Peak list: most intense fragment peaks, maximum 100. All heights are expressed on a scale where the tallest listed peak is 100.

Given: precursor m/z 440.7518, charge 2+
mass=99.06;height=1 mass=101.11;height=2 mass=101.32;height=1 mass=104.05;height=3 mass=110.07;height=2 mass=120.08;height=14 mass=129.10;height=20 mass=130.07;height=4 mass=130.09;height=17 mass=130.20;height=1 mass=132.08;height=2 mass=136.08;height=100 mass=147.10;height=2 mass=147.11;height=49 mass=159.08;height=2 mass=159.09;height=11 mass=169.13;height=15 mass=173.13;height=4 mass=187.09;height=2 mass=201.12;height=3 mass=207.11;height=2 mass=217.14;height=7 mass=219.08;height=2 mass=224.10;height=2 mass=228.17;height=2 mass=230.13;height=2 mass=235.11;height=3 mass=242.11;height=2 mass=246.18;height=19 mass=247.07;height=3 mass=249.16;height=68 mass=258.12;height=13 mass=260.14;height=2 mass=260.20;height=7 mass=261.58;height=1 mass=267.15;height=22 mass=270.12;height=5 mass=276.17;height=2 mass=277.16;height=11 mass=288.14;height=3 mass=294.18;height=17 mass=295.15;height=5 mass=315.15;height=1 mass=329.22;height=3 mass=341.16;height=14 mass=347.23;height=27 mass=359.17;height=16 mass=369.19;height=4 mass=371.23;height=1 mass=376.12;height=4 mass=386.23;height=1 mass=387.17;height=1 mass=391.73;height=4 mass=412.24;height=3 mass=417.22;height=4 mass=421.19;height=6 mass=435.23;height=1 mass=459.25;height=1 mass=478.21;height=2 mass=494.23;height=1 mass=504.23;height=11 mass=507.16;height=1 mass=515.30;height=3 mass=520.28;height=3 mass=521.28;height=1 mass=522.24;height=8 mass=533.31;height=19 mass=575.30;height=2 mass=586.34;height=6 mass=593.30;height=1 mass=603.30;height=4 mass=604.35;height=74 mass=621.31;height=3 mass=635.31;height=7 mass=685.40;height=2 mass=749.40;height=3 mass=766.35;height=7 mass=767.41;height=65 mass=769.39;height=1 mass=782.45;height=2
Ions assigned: 147.11 y1+ +K, 246.18 y2+ +V, 347.23 y3+ +T, 533.31 y4+ +W, 604.35 y5+ +A, 767.41 y6+ +Y, 277.16 b2+ +IY, 129.10 y1-H2O+, 130.09 y1-NH3+, 228.17 y2-H2O+, 329.22 y3-H2O+, 515.30 y4-H2O+, 586.34 y5-H2O+, 749.40 y6-H2O+, 249.16 a2+, 173.13 TV-CO internal, 201.12 TV internal, 207.11 YA-CO internal, 230.13 AW-CO internal, 235.11 YA internal, 258.12 AW internal, 260.14 WT-CO internal, 270.12 WT-H2O internal, 288.14 WT internal, 341.16 AWT-H2O internal, 359.17 AWT internal, 421.19 YAW internal, 522.24 YAWT internal, 101.11 imm K, 136.08 imm Y, 159.09 imm W
Proposed peptide: IYAWTVK
Probability correct: 99%
PTMs: none
Theoretical neutral mass: 879.4854 Da
Precursor mass error: +4.1 ppm
Explained intensity: 75%
Cleavages seen: 6 of 6
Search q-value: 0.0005
Measured neutral mass: 879.489 Da
Order taken from the database: none

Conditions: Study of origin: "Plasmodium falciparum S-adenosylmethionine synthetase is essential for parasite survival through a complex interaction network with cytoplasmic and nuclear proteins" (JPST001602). Digestion was done with trypsin. Fragmentation technique: HCD.